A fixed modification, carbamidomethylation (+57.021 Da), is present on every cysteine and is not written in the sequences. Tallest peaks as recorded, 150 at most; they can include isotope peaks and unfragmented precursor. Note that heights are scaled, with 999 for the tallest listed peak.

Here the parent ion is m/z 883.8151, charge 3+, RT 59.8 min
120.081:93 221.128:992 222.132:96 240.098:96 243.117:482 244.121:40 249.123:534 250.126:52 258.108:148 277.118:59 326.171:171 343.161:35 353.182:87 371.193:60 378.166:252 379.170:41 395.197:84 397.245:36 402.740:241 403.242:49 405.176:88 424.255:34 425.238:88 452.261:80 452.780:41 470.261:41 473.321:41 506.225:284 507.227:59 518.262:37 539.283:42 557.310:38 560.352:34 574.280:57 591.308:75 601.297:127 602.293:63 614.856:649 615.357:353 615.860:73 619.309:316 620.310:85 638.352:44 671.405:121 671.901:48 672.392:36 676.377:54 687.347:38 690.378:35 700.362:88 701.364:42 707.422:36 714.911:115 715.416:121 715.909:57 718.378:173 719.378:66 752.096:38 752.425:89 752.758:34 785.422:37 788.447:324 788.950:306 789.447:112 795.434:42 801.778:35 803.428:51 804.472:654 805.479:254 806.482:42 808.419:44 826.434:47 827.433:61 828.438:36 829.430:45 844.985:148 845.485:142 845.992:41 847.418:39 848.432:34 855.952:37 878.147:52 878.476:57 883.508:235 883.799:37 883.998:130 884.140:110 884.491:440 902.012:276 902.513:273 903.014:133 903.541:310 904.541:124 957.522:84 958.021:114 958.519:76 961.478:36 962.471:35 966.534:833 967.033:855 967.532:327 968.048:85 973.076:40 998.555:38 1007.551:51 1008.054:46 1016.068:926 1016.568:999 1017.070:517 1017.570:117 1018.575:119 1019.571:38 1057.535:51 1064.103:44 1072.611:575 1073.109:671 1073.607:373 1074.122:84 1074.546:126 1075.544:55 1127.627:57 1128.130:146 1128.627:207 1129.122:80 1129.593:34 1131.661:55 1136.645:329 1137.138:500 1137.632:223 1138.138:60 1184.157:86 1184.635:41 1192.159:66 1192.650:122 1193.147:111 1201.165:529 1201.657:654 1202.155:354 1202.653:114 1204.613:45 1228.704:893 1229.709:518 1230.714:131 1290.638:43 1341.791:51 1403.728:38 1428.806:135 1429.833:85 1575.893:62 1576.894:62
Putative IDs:
1. TFEQLVENLFSLPLDVPFSGLRK (prob. 99%)
Chemical formula: C124H193N29O35 | Theoretical neutral mass: 2648.4214 Da | Precursor mass error: +0.8 ppm | Explained intensity: 86% | Backbone bonds with an ion: 18 of 22
Annotated peaks: 120.081 (imm(F)), 221.128 (a2), 222.132 (a2 isotope), 240.098 (int. EQ-H2O), 249.123 (b2), 250.126 (b2 isotope), 258.108 (int. EQ), 277.118 (int. FE), 326.171 (int. PLD), 343.161 (int. VEN), 353.182 (int. EQL-H2O), 371.193 (int. EQL), 378.166 (b3), 379.170 (b3 isotope), 402.740 (y7++), 403.242 (y7++ isotope), 405.176 (int. FEQ), 425.238 (int. PLDV), 470.261 (int. EQLV), 473.321 (y4), 506.225 (b4), 507.227 (b4 isotope), 518.262 (int. FEQL), 560.352 (y5), 601.297 (b5-H2O), 614.856 (y11++), 615.357 (y11++ isotope), 615.860 (y11++ 2nd isotope), 619.309 (b5), 620.310 (b5 isotope), 671.405 (y12++), 671.901 (y12++ isotope), 690.378 (a6), 700.362 (b6-H2O), 701.364 (b6-H2O isotope), 707.422 (y6), 714.911 (y13++), 715.416 (y13++ isotope), 718.378 (b6), 719.378 (b6 isotope), 788.447 (y14++), 788.950 (y14++ isotope), 789.447 (y14++ 2nd isotope), 804.472 (y7), 805.479 (y7 isotope), 806.482 (y7 2nd isotope), 844.985 (y15++), 845.485 (y15++ isotope), 845.992 (y15++ 2nd isotope), 847.418 (b7), 878.147 (precursor-NH3+++), 878.476 (precursor-NH3+++ isotope), 902.012 (y16++), 902.513 (y16++ isotope), 903.014 (y16++ 2nd isotope), 903.541 (y8), 904.541 (y8 isotope), 957.522 (y17-H2O++), 958.021 (y17-NH3++), 958.519 (y17-NH3++ isotope), 966.534 (y17++), 967.033 (y17++ isotope), 967.532 (y17++ 2nd isotope), 1007.551 (y18-NH3++), 1008.054 (y18-NH3++ isotope), 1016.068 (y18++), 1016.568 (y18++ isotope), 1017.070 (y18++ 2nd isotope), 1017.570 (y18++ 3rd isotope), 1018.575 (y9), 1019.571 (y9 isotope), 1064.103 (y19-NH3++), 1072.611 (y19++), 1073.109 (y19++ isotope), 1073.607 (y19++ 2nd isotope), 1074.546 (b9), 1075.544 (b9 isotope), 1127.627 (y20-H2O++), 1128.130 (y20-NH3++), 1128.627 (y20-NH3++ isotope), 1129.122 (y20-NH3++ 2nd isotope), 1131.661 (y10), 1136.645 (y20++), 1137.138 (y20++ isotope), 1137.632 (y20++ 2nd isotope), 1138.138 (y20++ 3rd isotope), 1192.159 (y21-H2O++), 1192.650 (y21-NH3++), 1193.147 (y21-NH3++ isotope), 1201.165 (y21++), 1201.657 (y21++ isotope), 1202.155 (y21++ 2nd isotope), 1202.653 (y21++ 3rd isotope), 1228.704 (y11), 1229.709 (y11 isotope), 1230.714 (y11 2nd isotope), 1290.638 (b11-H2O), 1341.791 (y12), 1403.728 (b12-H2O), 1575.893 (y14), 1576.894 (y14 isotope)

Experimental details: Fragmentation type: HCD. Material: synthetic peptides.